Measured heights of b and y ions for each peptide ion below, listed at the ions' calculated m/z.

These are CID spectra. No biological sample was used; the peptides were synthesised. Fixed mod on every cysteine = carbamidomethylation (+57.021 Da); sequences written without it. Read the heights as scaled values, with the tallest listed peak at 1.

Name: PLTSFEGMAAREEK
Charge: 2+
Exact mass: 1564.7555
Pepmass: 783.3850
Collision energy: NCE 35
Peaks
276.155:0.09 [y2]
312.192:0.15 [b3]
399.224:0.05 [b4]
405.198:0.05 [y3]
446.221:0.01 [y8^2]
546.292:0.07 [b5]
561.299:0.20 [y4]
581.290:0.05 [b11^2]
584.277:0.05 [y10^2]
627.793:0.13 [y11^2]
632.336:0.27 [y5]
645.811:0.07 [b12^2]
675.335:0.19 [b6]
678.317:0.93 [y12^2]
703.373:0.41 [y6]
710.332:0.39 [b13^2]
732.356:0.05 [b7]
734.859:0.30 [y13^2]
834.414:0.19 [y7]
863.397:0.05 [b8]
891.435:1.00 [y8]
934.434:0.08 [b9]
1005.471:0.05 [b10]
1020.478:0.57 [y9]
1161.572:0.17 [b11]
1167.546:0.29 [y10]
1254.578:0.33 [y11]
1290.615:0.35 [b12]
1355.626:0.35 [y12]
1419.657:0.18 [b13]
1468.710:0.03 [y13]
$$$$

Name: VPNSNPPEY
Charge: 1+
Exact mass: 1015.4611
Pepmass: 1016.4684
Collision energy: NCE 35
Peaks
311.124:0.01 [y2]
311.171:0.01 [b3]
398.203:0.01 [b4]
408.177:0.07 [y3]
505.229:1.00 [y4]
512.246:0.10 [b5]
609.299:0.03 [b6]
619.272:0.05 [y5]
706.304:0.02 [y6]
706.352:0.02 [b7]
820.347:0.02 [y7]
835.394:0.13 [b8]
917.400:0.07 [y8]
$$$$

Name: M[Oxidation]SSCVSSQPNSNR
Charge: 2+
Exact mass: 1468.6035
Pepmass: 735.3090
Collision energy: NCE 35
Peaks
235.075:0.02 [b2]
289.162:0.01 [y2]
322.107:0.01 [b3]
358.178:0.01 [y6^2]
376.194:0.05 [y3]
445.210:0.01 [y8^2]
482.137:0.04 [b4]
490.237:0.06 [y4]
581.206:0.11 [b5]
587.290:1.00 [y5]
618.275:0.04 [y11^2]
661.791:0.01 [y12^2]
668.238:0.05 [b6]
715.348:0.13 [y6]
755.270:0.04 [b7]
802.380:0.23 [y7]
883.328:0.27 [b8]
889.412:0.48 [y8]
980.381:0.01 [b9]
988.481:0.12 [y9]
1094.424:0.03 [b10]
1148.511:0.04 [y10]
1181.456:0.01 [b11]
1235.543:0.03 [y11]
1295.499:0.01 [b12]
1322.575:0.01 [y12]
$$$$

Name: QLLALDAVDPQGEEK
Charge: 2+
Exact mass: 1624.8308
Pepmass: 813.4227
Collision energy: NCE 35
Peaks
242.150:0.03 [b2]
276.155:0.03 [y2]
355.234:0.11 [b3]
401.682:0.01 [y7^2]
405.198:0.01 [y3]
426.271:0.10 [b4]
451.217:0.01 [y8^2]
462.219:0.08 [y4]
486.735:0.01 [y9^2]
539.355:0.09 [b5]
590.278:0.01 [y5]
600.791:0.02 [y11^2]
636.309:0.11 [y12^2]
654.382:0.10 [b6]
687.331:1.00 [y6]
692.851:0.08 [y13^2]
725.419:0.12 [b7]
749.393:0.01 [y14^2]
802.358:0.97 [y7]
824.488:0.11 [b8]
901.426:0.42 [y8]
939.515:0.26 [b9]
972.463:0.42 [y9]
1036.567:0.01 [b10]
1087.490:0.76 [y10]
1164.626:0.04 [b11]
1200.574:0.33 [y11]
1221.647:0.01 [b12]
1271.611:0.25 [y12]
1350.690:0.05 [b13]
1384.695:0.14 [y13]
1479.733:0.03 [b14]
1497.780:0.01 [y14]
$$$$

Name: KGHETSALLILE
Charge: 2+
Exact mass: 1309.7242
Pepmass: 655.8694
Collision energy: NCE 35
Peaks
186.124:0.01 [b2]
261.145:0.15 [y2]
323.183:0.01 [b3]
356.175:0.01 [b7^2]
374.229:0.03 [y3]
412.717:0.01 [b8^2]
452.225:0.01 [b4]
469.259:0.19 [b9^2]
487.313:0.02 [y4]
525.801:1.00 [b10^2]
553.273:0.01 [b5]
563.311:0.01 [y10^2]
582.343:0.97 [b11^2]
591.822:0.01 [y11^2]
600.397:0.01 [y5]
640.305:0.01 [b6]
671.434:0.01 [y6]
711.342:0.02 [b7]
758.466:0.01 [y7]
824.426:0.07 [b8]
859.513:0.01 [y8]
937.510:0.24 [b9]
988.556:0.01 [y9]
1050.594:0.50 [b10]
1125.615:0.01 [y10]
1163.678:0.02 [b11]
1182.636:0.01 [y11]
$$$$

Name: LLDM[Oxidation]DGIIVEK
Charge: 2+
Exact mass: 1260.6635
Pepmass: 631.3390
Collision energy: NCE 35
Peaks
227.175:0.12 [b2]
276.155:0.11 [y2]
301.200:0.01 [y5^2]
342.202:0.07 [b3]
375.224:0.28 [y3]
387.224:0.01 [y7^2]
460.742:0.01 [y8^2]
488.308:0.28 [y4]
489.238:0.11 [b4]
518.255:0.34 [y9^2]
574.797:0.27 [y10^2]
601.392:0.03 [y5]
604.265:0.11 [b5]
658.413:0.20 [y6]
661.286:0.05 [b6]
773.440:0.22 [y7]
774.370:0.23 [b7]
887.454:0.17 [b8]
920.476:0.16 [y8]
986.523:0.13 [b9]
1035.503:1.00 [y9]
1115.565:0.07 [b10]
1148.587:0.04 [y10]
$$$$

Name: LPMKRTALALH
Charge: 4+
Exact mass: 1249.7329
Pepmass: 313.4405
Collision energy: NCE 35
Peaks
156.077:0.02 [y1]
170.603:0.01 [y3^2]
209.465:0.01 [b5^3]
211.144:0.01 [b2]
227.145:0.01 [y4^2]
235.643:0.02 [b4^2]
243.148:0.01 [b6^3]
261.161:0.01 [y7^3]
266.827:0.01 [b7^3]
269.161:0.02 [y2]
303.859:0.01 [y8^3]
304.521:0.06 [b8^3]
313.187:0.01 [y6^2]
313.694:0.01 [b5^2]
328.200:0.01 [b9^3]
340.198:0.04 [y3]
342.185:0.01 [b3]
347.539:0.03 [y9^3]
365.895:0.01 [b10^3]
379.890:1.00 [y10^3]
391.238:0.01 [y7^2]
399.736:0.02 [b7^2]
453.282:0.01 [y4]
455.285:0.01 [y8^2]
456.278:0.02 [b8^2]
470.280:0.01 [b4]
491.797:0.01 [b9^2]
520.805:0.01 [y9^2]
524.319:0.01 [y5]
569.332:0.01 [y10^2]
625.367:0.01 [y6]
727.428:0.01 [b6]
798.465:0.01 [b7]
$$$$

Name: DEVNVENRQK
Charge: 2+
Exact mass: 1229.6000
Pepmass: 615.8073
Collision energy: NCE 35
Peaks
245.077:0.11 [b2]
275.171:0.03 [y2]
337.683:0.02 [y5^2]
344.145:0.07 [b3]
387.217:0.02 [y6^2]
431.272:0.05 [y3]
444.238:0.24 [y7^2]
458.188:0.07 [b4]
493.773:0.62 [y8^2]
542.755:0.10 [b9^2]
545.315:0.33 [y4]
557.257:0.16 [b5]
558.294:1.00 [y9^2]
674.358:0.41 [y5]
686.299:0.02 [b6]
773.426:0.19 [y6]
800.342:0.01 [b7]
887.469:0.20 [y7]
956.443:0.10 [b8]
986.538:0.06 [y8]
1084.502:0.15 [b9]
$$$$